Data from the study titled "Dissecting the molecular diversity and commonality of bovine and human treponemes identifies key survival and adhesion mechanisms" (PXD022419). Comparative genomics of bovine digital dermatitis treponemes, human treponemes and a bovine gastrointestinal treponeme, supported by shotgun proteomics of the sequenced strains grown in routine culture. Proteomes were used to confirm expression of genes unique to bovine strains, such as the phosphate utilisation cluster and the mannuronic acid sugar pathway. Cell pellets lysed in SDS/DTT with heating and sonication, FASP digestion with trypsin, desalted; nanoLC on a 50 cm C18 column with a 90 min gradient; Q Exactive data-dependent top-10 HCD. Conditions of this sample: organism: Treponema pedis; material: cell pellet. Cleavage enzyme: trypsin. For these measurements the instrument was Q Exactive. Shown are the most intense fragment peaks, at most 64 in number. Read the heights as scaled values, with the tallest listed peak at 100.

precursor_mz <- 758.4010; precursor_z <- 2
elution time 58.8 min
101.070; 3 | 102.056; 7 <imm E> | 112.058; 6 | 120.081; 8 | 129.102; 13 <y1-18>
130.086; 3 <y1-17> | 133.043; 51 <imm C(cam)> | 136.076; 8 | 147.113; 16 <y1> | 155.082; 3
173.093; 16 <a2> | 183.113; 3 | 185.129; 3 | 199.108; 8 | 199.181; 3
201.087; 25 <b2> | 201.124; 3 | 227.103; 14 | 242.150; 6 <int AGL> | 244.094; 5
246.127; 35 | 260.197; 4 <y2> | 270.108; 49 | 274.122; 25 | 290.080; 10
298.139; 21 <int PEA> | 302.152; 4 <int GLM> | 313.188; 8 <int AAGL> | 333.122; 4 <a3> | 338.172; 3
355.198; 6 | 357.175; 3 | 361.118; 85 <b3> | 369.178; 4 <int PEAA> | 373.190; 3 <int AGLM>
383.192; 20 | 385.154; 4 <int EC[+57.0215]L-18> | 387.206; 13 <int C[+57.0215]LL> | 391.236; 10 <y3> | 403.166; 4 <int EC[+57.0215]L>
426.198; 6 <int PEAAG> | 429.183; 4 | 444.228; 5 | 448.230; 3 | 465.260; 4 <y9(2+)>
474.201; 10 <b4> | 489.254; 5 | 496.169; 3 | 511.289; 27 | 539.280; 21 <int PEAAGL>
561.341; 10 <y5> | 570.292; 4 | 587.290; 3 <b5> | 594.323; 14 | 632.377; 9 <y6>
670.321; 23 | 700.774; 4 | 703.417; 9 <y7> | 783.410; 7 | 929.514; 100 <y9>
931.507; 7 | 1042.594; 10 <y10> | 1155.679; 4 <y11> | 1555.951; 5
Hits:
1. AEC[+57.0215]LLPEAAGLMIK, probability 0.99
Mods: carbamidomethylation on C3; Chemical formula: C66H114N16O20S2; Mass error: +2.5 ppm; Share of listed intensity explained: 60%; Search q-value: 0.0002; From protein: Nucleotidyl transferase domain-containing protein (TPE_0728, S6A852); Residues: 246-259; Neutral mass: 1514.787 Da; Order taken from the database: A1-E2, P6-E7, G10-L11